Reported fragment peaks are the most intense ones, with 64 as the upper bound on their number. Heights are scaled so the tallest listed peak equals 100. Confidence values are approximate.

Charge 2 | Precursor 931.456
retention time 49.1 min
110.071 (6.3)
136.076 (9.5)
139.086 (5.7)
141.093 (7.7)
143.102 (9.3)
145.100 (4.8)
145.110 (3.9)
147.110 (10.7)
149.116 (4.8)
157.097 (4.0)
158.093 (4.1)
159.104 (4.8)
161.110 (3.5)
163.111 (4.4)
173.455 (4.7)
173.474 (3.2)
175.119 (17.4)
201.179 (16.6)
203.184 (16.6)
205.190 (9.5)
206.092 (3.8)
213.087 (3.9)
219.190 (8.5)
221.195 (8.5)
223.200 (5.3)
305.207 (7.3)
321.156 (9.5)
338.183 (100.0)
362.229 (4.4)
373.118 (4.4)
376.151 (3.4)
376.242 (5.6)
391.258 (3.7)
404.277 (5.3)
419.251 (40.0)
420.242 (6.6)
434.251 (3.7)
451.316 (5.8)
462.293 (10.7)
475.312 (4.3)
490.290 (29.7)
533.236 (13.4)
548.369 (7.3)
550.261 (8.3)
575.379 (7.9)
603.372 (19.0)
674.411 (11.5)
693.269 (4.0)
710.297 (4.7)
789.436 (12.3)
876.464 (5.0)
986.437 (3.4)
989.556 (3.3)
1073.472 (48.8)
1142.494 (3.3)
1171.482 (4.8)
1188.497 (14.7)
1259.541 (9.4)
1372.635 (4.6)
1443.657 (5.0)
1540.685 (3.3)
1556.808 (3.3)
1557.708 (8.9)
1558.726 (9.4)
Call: (+304.21)-NALAN(+0.98)SLYC(+57.02)PDYR
Match probability: 0.99
Other possibilities: none in contention
Monoisotopic mass: 1860.8983 Da
Stretches of unproven order: P10-D11
Matched peaks: 175.119 is y1, 338.183 is y2, 550.261 is y4, 710.297 is y5, 986.437 is y7, 1073.472 is y8, 1188.497 is y9, 1259.541 is y10, 1372.635 is y11, 1443.657 is y12, 419.251 is b1, 490.290 is b2, 603.372 is b3, 674.411 is b4, 789.436 is b5, 876.464 is b6, 989.556 is b7, 158.093 is y1-NH3, 321.156 is y2-NH3, 533.236 is y4-NH3, 693.269 is y5-NH3, 1171.482 is y9-NH3, 391.258 is a1, 462.293 is a2, 575.379 is a3, 213.087 is int PD, 373.118 is int C(+57.02)PD, 376.151 is int PDY, 136.076 is Imm-Y

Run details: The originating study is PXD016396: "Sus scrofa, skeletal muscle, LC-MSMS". Organism: Sus scrofa domesticus. Sample details: run type: fraction series; strain: Duroc x Landrace x Large White crossbred; material: longissimus dorsi skeletal muscle; multiplexed diets: control (1.31% lysine), lysine deficiency (0.83% lysine), lysine rescue, pooled reference; fraction: 12. Proteolysis: trypsin. Precursors were fragmented using HCD; instrument: Orbitrap Fusion.